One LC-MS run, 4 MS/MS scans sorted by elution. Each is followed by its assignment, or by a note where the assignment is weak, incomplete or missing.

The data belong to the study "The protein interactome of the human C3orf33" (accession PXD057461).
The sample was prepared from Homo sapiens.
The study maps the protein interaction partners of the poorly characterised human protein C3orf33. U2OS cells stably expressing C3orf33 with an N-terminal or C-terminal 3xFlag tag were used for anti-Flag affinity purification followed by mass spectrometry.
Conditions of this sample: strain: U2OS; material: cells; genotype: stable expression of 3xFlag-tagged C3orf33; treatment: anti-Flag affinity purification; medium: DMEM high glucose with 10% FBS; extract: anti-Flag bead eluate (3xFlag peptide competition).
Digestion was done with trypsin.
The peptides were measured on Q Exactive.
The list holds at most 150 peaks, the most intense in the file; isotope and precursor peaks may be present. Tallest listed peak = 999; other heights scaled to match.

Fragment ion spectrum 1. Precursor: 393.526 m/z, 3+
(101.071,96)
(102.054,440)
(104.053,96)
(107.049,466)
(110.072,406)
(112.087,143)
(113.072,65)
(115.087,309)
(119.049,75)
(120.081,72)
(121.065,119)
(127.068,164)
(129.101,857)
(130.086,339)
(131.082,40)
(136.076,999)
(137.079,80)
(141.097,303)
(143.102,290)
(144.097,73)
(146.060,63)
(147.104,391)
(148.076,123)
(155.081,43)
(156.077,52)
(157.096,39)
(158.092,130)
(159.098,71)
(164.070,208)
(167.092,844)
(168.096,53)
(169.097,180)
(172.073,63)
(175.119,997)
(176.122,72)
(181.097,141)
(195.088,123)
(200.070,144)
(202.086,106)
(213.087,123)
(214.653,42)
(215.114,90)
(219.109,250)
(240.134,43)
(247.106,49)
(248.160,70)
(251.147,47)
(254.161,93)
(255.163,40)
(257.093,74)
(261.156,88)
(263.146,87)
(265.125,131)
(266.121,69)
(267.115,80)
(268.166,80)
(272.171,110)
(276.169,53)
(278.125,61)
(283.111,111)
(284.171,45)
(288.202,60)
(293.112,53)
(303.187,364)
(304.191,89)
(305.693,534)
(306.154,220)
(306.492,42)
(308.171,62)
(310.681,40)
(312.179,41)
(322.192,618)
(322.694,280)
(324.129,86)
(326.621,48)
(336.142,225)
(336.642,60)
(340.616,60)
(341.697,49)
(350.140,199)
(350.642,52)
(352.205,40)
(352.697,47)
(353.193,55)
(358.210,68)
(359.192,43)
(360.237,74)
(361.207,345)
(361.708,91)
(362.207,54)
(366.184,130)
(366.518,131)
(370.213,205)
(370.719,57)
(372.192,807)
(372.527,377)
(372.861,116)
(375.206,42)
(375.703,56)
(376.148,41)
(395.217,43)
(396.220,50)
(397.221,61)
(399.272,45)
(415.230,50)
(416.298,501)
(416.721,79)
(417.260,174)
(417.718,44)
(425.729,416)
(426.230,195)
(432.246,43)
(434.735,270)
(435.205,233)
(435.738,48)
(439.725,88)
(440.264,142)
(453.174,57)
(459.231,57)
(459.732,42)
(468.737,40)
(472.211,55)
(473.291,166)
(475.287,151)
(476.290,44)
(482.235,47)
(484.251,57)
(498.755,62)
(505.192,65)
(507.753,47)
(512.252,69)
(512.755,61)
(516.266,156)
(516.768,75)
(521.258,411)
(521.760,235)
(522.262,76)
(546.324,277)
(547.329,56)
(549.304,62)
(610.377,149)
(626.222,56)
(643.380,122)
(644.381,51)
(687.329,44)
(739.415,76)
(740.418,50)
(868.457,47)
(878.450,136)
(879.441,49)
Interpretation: M(+15.99)YEEH(+57.02)LKR
Estimated probability: 0.75
Ions assigned: 102.054 = Imm-E; 104.053 = Imm-M; 110.072 = Imm-H; 112.087 = Imm-R-NH3; 136.076 = Imm-Y; 137.079 = Imm-Y iso1; 158.092 = y1-NH3; 175.119 = y1; 176.122 = y1 iso1; 247.106 = b2-CH4SO; 283.111 = a2; 305.693 = y4 2+; 361.207 = y5-H2O 2+; 361.708 = y5-H2O 2+ iso1; 362.207 = y5-H2O 2+ iso2; 370.213 = y5 2+; 372.192 = parent-CH4SO 3+; 372.527 = parent-CH4SO 3+ iso1; 372.861 = parent-CH4SO 3+ iso2; 376.148 = b3-CH4SO; 399.272 = y3-NH3; 416.298 = y3; 425.729 = y6-H2O 2+; 426.230 = y6-H2O 2+ iso1; 434.735 = y6 2+; 453.174 = int. EEH(+57.02); 505.192 = b4-CH4SO; 507.753 = y7-NH3 2+; 516.266 = y7 2+; 516.768 = y7 2+ iso1; 610.377 = y4; 739.415 = y5; 740.418 = y5 iso1; 868.457 = y6

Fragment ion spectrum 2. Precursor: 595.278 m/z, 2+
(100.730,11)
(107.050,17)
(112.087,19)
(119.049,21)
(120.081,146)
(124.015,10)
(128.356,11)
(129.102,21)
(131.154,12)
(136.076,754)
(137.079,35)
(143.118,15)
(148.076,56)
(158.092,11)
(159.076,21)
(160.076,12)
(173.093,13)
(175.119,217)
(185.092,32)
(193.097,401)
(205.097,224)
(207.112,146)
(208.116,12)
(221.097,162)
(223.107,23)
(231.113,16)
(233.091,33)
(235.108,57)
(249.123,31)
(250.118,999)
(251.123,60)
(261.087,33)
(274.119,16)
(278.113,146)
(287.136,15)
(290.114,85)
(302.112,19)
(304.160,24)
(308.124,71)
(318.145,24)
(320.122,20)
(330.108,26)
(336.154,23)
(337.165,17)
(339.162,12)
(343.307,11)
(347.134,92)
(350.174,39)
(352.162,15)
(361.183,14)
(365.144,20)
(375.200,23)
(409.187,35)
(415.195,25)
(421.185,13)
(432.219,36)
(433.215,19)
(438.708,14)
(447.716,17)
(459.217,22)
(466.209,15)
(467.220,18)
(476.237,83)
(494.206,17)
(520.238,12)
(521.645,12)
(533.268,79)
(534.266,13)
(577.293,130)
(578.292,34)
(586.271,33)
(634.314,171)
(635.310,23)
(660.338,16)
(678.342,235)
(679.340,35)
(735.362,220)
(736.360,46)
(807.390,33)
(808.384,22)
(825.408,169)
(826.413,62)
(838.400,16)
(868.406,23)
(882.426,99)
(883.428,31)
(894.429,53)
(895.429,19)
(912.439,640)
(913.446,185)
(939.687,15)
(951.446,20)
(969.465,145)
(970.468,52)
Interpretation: (+57.02)-GYSFTTTAER
Estimated probability: 0.75
Ions assigned: 112.087 = Imm-R-NH3; 120.081 = Imm-F; 136.076 = Imm-Y; 137.079 = Imm-Y iso1; 158.092 = y1-NH3; 173.093 = int. TA; 175.119 = y1; 207.112 = int. SF-CO; 208.116 = int. SF-CO iso1; 231.113 = int. FT-H2O; 235.108 = int. SF; 249.123 = int. FT; 250.118 = a2; 251.123 = a2 iso1; 278.113 = b2; 287.136 = y2-NH3; 304.160 = y2; 318.145 = int. SFT-H2O; 336.154 = int. SFT; 347.134 = b3-H2O; 365.144 = b3; 375.200 = y3; 447.716 = y8-H2O 2+; 459.217 = y4-NH3; 476.237 = y4; 494.206 = b4-H2O; 577.293 = y5; 578.292 = y5 iso1; 586.271 = parent-H2O 2+; 660.338 = y6-H2O; 678.342 = y6; 679.340 = y6 iso1; 807.390 = y7-H2O; 808.384 = y7-NH3; 825.408 = y7; 826.413 = y7 iso1; 894.429 = y8-H2O; 895.429 = y8-H2O iso1; 912.439 = y8; 913.446 = y8 iso1

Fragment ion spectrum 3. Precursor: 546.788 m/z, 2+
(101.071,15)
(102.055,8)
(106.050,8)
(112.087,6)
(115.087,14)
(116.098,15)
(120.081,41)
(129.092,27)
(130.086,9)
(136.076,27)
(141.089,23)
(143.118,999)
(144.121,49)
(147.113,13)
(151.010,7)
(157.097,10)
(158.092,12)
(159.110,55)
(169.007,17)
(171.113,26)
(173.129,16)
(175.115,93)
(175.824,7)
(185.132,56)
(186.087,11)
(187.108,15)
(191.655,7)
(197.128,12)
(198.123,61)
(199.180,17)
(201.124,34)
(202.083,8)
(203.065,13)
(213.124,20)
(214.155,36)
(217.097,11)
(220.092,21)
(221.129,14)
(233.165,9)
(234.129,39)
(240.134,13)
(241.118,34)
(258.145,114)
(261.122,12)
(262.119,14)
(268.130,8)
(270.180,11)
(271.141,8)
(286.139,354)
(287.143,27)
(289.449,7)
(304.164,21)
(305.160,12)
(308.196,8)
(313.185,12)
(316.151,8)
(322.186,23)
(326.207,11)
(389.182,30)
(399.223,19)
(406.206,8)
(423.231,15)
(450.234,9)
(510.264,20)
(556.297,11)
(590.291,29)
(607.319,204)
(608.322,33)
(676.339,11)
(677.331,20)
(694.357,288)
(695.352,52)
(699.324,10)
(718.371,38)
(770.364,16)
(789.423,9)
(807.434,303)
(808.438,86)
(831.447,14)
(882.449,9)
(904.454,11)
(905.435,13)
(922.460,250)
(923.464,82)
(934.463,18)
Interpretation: (+57.02)-IDISPSTFR
Estimated probability: 0.85
Molecular formula: C48H77N13O16
From protein: Thyroid hormone receptor-associated protein 3 (THRAP3, Q9Y2W1)
Species: Homo sapiens
Ions assigned: 112.087 = Imm-R-NH3; 120.081 = Imm-F; 143.118 = a1; 144.121 = a1 iso1; 158.092 = y1-NH3; 171.113 = b1; 173.129 = int. IS-CO; 201.124 = int. IS; 258.145 = a2; 268.130 = b2-H2O; 286.139 = b2; 287.143 = b2 iso1; 304.164 = y5 2+; 305.160 = y2-NH3; 316.151 = int. DIS; 322.186 = y2; 399.223 = b3; 406.206 = y3-NH3; 423.231 = y3; 510.264 = y4; 590.291 = y5-NH3; 607.319 = y5; 608.322 = y5 iso1; 676.339 = y6-H2O; 694.357 = y6; 789.423 = y7-H2O; 807.434 = y7; 808.438 = y7 iso1; 904.454 = y8-H2O; 905.435 = y8-NH3; 922.460 = y8; 923.464 = y8 iso1

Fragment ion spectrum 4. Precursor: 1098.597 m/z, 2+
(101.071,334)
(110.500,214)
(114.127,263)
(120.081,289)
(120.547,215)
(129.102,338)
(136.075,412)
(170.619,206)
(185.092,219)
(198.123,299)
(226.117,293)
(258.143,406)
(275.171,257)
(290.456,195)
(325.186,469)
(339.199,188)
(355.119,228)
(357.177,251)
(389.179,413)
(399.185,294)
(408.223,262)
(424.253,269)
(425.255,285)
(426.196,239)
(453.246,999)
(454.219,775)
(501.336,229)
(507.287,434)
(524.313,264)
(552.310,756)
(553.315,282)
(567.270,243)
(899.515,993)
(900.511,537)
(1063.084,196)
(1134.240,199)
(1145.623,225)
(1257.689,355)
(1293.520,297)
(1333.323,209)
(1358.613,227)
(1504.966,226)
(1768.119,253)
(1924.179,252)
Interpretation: (+57.02)-APLNVTNTAGTSLPSVDLLQK
Estimated probability: 0.40
Ions assigned: 101.071 = a1; 129.102 = y1-H2O; 198.123 = a2; 226.117 = b2; 258.143 = y2-NH3; 275.171 = y2; 325.186 = int. PLN; 339.199 = b3; 399.185 = int. PSVD; 424.253 = int. PLNV; 453.246 = b4; 501.336 = y4; 524.313 = a5; 552.310 = b5; 553.315 = b5 iso1; 899.515 = y8; 900.511 = y8 iso1; 1257.689 = y12